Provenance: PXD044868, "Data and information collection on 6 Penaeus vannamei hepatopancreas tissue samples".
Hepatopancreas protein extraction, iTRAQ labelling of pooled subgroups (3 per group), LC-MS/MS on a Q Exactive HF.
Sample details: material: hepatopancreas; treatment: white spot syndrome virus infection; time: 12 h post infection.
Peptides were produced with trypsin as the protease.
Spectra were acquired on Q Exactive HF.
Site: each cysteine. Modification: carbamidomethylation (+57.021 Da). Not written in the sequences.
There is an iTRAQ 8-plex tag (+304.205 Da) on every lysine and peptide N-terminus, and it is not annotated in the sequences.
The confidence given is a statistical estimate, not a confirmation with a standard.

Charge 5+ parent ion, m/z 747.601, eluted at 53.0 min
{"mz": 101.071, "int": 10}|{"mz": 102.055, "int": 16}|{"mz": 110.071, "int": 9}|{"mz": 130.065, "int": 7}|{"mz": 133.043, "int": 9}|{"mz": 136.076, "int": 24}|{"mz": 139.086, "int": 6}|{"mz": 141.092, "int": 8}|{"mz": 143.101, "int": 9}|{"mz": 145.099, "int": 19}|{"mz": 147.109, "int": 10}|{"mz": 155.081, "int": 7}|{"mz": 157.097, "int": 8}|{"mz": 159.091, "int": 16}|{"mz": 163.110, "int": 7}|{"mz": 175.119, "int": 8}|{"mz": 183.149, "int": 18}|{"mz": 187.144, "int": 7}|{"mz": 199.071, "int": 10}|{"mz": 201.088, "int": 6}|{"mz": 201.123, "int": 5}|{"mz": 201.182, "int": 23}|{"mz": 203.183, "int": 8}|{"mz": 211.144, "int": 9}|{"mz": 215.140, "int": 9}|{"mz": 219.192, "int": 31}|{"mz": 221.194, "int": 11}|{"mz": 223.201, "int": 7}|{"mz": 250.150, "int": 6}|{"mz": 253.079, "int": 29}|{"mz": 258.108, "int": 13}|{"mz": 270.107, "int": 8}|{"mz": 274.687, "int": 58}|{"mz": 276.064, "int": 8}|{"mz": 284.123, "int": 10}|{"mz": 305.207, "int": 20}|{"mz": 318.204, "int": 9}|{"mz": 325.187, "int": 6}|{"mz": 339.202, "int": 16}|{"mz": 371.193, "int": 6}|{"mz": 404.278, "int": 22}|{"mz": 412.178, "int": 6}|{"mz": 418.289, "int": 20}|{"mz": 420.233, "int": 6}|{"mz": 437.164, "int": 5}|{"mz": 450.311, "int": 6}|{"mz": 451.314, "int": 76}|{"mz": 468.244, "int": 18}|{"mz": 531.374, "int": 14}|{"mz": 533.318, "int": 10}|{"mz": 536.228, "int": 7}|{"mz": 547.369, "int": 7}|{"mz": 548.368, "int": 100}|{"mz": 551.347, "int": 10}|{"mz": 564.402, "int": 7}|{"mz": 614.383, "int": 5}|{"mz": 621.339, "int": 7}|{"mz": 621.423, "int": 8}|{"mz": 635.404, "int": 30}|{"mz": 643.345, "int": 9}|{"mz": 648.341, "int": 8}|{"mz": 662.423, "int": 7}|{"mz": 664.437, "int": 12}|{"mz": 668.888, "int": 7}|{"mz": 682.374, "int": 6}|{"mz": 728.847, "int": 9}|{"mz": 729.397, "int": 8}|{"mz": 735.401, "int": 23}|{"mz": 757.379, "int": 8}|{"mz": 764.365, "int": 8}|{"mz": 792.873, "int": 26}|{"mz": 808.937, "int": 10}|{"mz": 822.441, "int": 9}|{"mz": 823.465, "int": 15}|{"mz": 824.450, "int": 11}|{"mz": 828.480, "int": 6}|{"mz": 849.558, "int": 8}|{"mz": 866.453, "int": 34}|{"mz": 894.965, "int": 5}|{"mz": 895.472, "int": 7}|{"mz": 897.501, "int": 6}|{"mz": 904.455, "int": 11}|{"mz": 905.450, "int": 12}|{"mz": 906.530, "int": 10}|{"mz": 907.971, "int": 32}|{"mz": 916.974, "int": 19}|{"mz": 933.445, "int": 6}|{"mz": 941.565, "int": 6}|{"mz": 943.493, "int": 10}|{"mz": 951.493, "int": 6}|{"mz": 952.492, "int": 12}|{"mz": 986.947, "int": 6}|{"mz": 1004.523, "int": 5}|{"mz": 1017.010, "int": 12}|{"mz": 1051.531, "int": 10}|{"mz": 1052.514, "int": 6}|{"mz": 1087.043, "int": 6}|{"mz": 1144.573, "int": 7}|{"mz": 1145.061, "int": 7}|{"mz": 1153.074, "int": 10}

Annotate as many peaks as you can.
y2 at 548.368, y1 at 451.314, y2(2+) at 274.687, b12(2+) at 866.453, b13-18(2+) at 907.971, y3 at 635.404, b10(2+) at 735.401, b1 at 404.278, b13(2+) at 916.974, int PIQE at 468.244, int PI-28 at 183.149, immonium E at 102.055, int PIQ at 339.202, int QE at 258.108, b15(2+) at 1017.010, b3 at 664.437, b14(2+) at 952.492, b5 at 906.530, b11(2+) at 808.937, b2 at 551.347, immonium Q at 101.071, b16-18(2+) at 1051.531, b18(2+) at 1153.074, y23(3+) at 943.493, y3(2+) at 318.204, int TI at 215.140, immonium H at 110.071, int PI at 211.144, int TI-28 at 187.144, b18-17(2+) at 1144.573, b9-18(2+) at 668.888, b8(2+) at 621.339, b17-18(2+) at 1087.043, int PIQEIT at 682.374, int AE at 201.088, int NPI at 325.187, int IQE at 371.193, int LS at 201.123

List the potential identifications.
VFINQPHTIDFDTAESANPIQEITLSPK (confident, 99%)